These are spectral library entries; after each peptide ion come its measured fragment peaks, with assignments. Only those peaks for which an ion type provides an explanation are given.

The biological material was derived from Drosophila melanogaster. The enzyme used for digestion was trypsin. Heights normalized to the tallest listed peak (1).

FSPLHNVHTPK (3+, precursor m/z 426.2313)
110.072/0.358 <immonium H>,120.081/1.000 <immonium F>,129.102/0.464 <y1-H2O>,
130.086/0.231 <y1-NH3>,147.113/0.328 <y1>,207.113/0.259 <a2>,
226.157/0.085 <y2-H2O>,235.109/0.067 <b2>,244.166/0.271 <y2>,
345.219/0.087 <y3>,416.727/0.085 <y7(2+)>,521.796/0.063 <y9(2+)>,
695.385/0.060 <y6>
Confidence: confident, 99%